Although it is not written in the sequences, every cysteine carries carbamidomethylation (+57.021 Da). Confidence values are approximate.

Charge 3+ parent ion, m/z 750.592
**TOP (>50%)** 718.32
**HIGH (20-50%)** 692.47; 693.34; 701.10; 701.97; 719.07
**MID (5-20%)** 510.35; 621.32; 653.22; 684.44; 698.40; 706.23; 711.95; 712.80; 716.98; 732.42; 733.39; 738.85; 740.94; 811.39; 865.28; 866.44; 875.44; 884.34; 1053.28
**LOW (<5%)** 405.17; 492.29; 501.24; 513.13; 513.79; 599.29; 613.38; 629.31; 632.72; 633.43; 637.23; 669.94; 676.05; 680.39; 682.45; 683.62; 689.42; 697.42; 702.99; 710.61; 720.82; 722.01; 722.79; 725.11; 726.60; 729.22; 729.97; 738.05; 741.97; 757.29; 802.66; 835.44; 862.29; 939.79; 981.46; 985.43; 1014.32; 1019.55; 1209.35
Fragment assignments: 492.29 = y4, 621.32 = y5, 865.28 = y7, 599.29 = y10^2, 811.39 = y13^2, 875.44 = y14^2, 939.79 = y15^2, 501.24 = b4, 629.31 = b5, 757.29 = b6, 1053.28 = b8, 698.40 = y12-98^2, 684.44 = b11-18^2, 701.97 = b12-98^2, 718.32 = precursor-98^3
Match: EELEQQT[+79.9663]DGDCDEEDDDK (confidence 0.99)
Mods: phosphorylation on T7
Matched intensity: 37%
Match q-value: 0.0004
Taxon: Mus musculus
Measured neutral mass: 2248.754 Da

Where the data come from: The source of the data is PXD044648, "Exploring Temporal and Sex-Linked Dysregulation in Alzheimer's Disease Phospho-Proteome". The sample was prepared from Mus musculus. Recorded for this sample: material: hippocampus; time: 9 months of age; extract: TiO2-enriched phosphopeptides. Proteins were subjected to digestion with trypsin. Precursors were fragmented using CID; instrument: LTQ Orbitrap Elite. Fragment m/z values are accurate only to about 0.5.